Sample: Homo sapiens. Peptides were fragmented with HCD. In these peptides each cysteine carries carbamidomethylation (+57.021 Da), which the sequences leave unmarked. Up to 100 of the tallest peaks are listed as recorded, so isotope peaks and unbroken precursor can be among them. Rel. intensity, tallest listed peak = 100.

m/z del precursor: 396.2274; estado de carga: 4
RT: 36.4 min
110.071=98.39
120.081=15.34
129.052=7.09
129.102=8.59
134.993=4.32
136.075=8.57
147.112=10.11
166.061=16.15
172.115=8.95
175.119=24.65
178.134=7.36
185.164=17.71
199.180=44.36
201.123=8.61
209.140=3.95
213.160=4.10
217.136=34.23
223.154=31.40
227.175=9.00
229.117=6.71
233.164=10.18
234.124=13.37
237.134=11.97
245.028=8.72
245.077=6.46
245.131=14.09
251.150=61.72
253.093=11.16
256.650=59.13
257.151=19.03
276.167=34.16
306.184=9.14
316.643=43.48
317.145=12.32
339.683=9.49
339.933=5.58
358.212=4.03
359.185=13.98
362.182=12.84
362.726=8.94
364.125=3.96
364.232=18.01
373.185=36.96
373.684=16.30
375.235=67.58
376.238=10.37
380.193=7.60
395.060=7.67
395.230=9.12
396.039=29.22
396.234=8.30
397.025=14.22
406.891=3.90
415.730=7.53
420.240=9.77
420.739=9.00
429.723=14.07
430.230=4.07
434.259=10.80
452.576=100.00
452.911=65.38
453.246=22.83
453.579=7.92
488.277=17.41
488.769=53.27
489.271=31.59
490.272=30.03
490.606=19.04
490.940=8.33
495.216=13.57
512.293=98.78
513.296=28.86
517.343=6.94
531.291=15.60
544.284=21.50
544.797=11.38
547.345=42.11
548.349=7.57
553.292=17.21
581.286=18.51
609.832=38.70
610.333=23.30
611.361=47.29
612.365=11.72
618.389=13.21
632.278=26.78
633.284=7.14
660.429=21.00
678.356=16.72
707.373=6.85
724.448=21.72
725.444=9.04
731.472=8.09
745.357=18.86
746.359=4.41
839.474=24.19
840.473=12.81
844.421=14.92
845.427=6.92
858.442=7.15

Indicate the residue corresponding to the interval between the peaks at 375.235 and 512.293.
The gap comes to 137.058. The residue that fits is histidine (H), residue mass 137.059.

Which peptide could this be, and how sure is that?
1) ILHLEHDLVHVTR (99%)

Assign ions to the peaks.
175.12: y1 +R
276.17: y2 +T
375.24: y3 +V
512.29: y4 +H
256.65: y4(2+)
611.36: y5 +V
306.18: y5(2+)
724.45: y6 +L
362.73: y6(2+)
839.47: y7 +D
420.24: y7(2+)
488.77: y8(2+) +H
553.29: y9(2+) +E
609.83: y10(2+) +L
406.89: y10(3+)
678.36: y11(2+) +H
452.58: y11(3+)
339.68: y11(4+)
227.18: b2 +IL
364.23: b3 +H
858.44: b7
429.72: b7(2+)
358.21: y3-NH3
544.28: y9-H2O(2+)
199.18: a2
185.16: int. LV-CO
201.12: int. VT
209.14: int. VH-CO
213.16: int. LV
223.15: int. LH-CO
229.12: int. DL
237.13: int. VH
251.15: int. LH
253.09: int. HD
362.18: int. HLE-H2O
380.19: int. HLE
495.22: int. LEHD
110.07: Imm-H
257.15: y4(2+) isotope
339.93: y11(4+) isotope
376.24: y3 isotope
420.74: y7(2+) isotope
452.91: y11(3+) isotope
453.25: y11(3+) 2nd isotope
453.58: y11(3+) 3rd isotope
489.27: y8(2+) isotope
513.30: y4 isotope
610.33: y10(2+) isotope
612.37: y5 isotope
725.44: y6 isotope
840.47: y7 isotope